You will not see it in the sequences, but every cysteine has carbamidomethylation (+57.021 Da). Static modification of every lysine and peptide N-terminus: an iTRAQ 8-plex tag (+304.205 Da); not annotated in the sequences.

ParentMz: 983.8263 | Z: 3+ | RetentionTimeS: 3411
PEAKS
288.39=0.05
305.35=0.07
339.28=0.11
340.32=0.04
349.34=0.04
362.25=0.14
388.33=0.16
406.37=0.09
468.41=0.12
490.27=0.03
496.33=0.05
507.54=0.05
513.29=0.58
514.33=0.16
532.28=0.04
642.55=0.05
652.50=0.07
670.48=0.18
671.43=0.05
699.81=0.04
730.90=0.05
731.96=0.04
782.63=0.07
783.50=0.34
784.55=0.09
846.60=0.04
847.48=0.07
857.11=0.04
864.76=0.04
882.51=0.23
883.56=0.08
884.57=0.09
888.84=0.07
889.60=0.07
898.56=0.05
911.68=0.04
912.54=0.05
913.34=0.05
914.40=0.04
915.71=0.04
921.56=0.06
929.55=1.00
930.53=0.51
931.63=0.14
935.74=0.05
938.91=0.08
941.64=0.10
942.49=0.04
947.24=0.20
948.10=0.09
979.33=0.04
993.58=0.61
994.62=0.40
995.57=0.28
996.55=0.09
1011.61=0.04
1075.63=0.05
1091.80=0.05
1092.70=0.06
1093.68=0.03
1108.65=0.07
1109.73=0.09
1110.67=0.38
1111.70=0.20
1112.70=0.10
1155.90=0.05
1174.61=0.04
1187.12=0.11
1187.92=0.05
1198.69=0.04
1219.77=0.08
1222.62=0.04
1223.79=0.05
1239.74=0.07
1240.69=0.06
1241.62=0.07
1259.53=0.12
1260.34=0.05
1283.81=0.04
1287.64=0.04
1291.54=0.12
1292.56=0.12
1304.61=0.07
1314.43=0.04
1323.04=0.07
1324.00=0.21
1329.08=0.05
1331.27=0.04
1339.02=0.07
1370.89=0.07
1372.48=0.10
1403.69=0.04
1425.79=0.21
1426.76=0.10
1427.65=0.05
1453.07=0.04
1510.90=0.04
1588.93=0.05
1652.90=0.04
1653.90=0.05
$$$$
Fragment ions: y2 +IR (288.39) | y4 +PQ (513.29) | y7 +GFE (846.60) | y8 +M(ox) (993.58) | y9 +D (1108.65) | b1 +T (406.37) | b2 +T (507.54) | b3 +Y (670.48) | b4 +L (783.50) | b5 +V (882.51) | b7 +LD (1110.67) | b8 +E (1239.74) | b10 +AD (1425.79) | b13 2+ +RM(ox)L (921.56) | y4-NH3 (496.33) | b7-H2O (1092.70) | y4 13C (514.33) | b3 13C (671.43) | b4 13C (784.55) | b5 13C (883.56) | y8 13C (994.62) | b7-H2O 13C (1093.68) | b7 13C (1111.70) | b8 13C (1240.69) | b10 13C (1426.76)
Top hit: TTYLVLDEADRM(ox)LDM(ox)GFEPQIR, confident
Precursor mass error: +0.1 ppm
Explained intensity: 39%
Cleavages seen: 13 of 21
Measured neutral mass: 2948.457 Da
Order taken from the database: L6-D7, A9-D10, R11-L13, G16-E18, P19-Q20, I21-R22

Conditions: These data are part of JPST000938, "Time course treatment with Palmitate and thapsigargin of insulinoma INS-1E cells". The sample was sourced from Rattus rattus. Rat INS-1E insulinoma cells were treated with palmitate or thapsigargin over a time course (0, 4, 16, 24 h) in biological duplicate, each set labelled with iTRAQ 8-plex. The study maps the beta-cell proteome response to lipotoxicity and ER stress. Sample details: material: INS-1E insulinoma cells; strain: INS-1E. Protease for the digest: trypsin. Setup: LTQ Orbitrap Velos, CID. Fragment tolerance: 0.5 m/z.